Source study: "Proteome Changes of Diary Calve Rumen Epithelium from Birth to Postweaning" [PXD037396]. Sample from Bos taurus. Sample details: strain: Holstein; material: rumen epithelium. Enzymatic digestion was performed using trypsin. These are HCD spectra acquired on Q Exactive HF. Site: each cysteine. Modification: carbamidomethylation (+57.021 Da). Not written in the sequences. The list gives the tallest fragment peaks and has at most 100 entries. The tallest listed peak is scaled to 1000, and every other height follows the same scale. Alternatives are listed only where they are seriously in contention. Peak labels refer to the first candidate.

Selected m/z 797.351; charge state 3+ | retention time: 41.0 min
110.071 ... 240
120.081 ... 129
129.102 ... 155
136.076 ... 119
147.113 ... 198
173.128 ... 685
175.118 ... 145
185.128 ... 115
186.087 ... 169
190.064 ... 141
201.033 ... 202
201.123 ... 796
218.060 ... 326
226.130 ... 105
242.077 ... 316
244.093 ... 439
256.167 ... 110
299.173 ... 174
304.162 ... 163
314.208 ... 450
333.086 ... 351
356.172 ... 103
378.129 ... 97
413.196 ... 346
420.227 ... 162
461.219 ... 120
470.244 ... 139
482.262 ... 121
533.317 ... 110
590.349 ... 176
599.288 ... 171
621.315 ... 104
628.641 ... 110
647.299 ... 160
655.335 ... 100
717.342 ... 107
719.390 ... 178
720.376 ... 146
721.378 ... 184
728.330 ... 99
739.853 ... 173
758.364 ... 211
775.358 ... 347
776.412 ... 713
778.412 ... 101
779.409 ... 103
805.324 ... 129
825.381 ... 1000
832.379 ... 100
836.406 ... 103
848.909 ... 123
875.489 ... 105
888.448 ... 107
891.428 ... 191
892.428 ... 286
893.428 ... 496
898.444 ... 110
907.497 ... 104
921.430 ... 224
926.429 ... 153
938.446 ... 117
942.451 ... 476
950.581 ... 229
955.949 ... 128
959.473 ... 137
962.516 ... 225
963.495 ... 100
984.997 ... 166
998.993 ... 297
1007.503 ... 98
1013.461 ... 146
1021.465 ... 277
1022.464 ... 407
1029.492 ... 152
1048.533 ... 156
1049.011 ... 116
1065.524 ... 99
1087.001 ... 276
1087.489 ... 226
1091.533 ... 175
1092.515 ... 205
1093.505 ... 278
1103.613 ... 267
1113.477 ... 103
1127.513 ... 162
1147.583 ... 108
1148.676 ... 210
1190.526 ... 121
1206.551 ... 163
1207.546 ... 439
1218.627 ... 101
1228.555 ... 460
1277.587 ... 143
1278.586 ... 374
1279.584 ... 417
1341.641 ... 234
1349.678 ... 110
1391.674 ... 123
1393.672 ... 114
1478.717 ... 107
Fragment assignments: {"y1": 175.118, "y4": 470.244, "y5": 599.288, "y6": 728.330, "y7": 825.381, "y7^2+": 413.196, "y8": 926.429, "y9": 1013.461, "y10": 1127.513, "y11": 1228.555, "y12": 1341.641, "y13": 1478.717, "y13^2+": 739.853, "y14^2+": 775.358, "y15^2+": 848.909, "y16^2+": 898.444, "y17^2+": 955.949, "y18^2+": 1029.492, "y19^2+": 1087.001, "b2": 218.060, "b3": 333.086, "a2": 190.064, "FAH internal": 356.172, "DFD internal": 378.129, "H immonium": 110.071, "F immonium": 120.081}
Hits:
1. GCDFDVFAHITNSTPEEHTGR, probability 0.99
PTMs: only the fixed ones; Explained intensity: 27%; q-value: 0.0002; Protein match: Protein-glutamine gamma-glutamyltransferase 2 (TGM2, P51176); Residues: 486-506; Measured neutral mass: 2389.031 Da; Residues the ladder does not order: G1-C2, H18-G20